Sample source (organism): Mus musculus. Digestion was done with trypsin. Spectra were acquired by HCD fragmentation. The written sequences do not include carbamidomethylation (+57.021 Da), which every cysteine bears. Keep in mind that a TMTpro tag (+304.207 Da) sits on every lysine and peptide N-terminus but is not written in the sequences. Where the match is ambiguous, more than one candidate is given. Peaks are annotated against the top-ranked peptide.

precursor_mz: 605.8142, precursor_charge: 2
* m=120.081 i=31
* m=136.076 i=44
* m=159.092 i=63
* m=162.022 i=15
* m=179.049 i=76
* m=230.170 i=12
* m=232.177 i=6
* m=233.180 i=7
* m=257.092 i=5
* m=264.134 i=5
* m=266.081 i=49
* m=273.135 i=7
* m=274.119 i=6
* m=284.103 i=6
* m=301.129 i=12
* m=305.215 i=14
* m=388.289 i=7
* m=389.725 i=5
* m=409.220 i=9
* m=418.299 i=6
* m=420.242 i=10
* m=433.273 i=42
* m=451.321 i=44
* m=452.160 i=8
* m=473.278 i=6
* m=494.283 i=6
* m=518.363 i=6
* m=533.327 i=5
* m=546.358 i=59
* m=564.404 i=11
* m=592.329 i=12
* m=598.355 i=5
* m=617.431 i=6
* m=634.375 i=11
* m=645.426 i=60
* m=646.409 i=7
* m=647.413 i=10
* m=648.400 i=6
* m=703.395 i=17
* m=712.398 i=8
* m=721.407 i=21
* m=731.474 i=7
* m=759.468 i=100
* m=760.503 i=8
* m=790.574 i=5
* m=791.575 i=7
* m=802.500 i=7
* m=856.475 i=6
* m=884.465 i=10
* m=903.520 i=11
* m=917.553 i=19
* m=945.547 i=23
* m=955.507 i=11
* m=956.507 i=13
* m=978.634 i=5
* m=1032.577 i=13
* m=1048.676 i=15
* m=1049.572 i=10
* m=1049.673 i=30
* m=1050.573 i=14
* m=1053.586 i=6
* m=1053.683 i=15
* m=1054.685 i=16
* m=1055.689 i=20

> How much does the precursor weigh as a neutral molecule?
The expression (m/z − 1.00728) × 2 evaluates to 1209.614 Da.

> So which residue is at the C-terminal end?
C = cysteine.

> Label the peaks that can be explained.
179.049 is y1 +C, 266.081 is y2 +S, 452.160 is y3 +W, 433.273 is b1 +Q, 546.358 is b2 +L, 645.426 is b3 +V, 759.468 is b4 +N, 945.547 is b5 +W, 1032.577 is b6 +S, 518.363 is a2, 617.431 is a3, 731.474 is a4, 917.553 is a5, 273.135 is int NW-CO, 274.119 is int WS, 301.129 is int NW, 159.092 is imm W, 305.215 is tag ion

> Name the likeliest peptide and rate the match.
QLVNWSC, almost certain